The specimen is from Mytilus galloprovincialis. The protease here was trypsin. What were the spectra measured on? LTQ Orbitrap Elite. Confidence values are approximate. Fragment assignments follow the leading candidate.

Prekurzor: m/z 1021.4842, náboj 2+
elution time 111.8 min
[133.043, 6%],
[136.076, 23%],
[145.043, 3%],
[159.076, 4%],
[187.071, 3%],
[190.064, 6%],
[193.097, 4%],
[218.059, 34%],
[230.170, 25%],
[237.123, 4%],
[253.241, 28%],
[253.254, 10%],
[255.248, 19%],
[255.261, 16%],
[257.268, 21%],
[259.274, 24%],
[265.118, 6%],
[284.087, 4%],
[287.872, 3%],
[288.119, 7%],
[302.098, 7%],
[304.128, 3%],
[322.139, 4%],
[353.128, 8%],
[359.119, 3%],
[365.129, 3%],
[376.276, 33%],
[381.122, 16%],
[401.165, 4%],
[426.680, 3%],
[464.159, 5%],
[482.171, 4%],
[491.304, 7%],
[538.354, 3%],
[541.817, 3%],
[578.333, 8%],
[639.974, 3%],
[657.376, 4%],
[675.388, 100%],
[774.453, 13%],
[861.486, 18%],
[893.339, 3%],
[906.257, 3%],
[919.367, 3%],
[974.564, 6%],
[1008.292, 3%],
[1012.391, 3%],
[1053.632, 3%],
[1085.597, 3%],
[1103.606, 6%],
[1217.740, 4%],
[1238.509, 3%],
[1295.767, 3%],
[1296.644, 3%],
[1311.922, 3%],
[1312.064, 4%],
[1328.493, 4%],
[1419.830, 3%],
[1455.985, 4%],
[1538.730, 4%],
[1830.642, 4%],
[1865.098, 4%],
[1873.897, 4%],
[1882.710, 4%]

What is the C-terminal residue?
Lysine, K.

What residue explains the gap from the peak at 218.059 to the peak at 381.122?
The distance between the peaks is 163.063, which fits the residue mass of tyrosine (Y), 163.063.

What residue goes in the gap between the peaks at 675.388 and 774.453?
It works out to 99.065, which fits valine (V) (residue mass 99.068).

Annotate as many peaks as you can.
y1 376.276; y2 491.304; y3 578.333; y4 675.388; y5 774.453; y6 861.486; y7 974.564; y8 1103.606; b2 218.059; b3 381.122; b4 482.171; y4-H2O 657.376; y8-H2O 1085.597; b4-H2O 464.159; a1 133.043; a2 190.064; a3 353.128; int TG 159.076; int GE 187.071; int YT-CO 237.123; int YT 265.118; int GED-H2O 284.087; int TGE 288.119; int GED 302.098; int GYT-H2O 304.128; int GYT 322.139; int GEDG 359.119; int EDGV 401.165; Y immonium 136.076; cleaved tag 230.170

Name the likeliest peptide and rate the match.
C(+57.02)GYTGEDGVEISVPSDK(+229.16)
Reliability: 99%

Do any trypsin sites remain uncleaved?
No.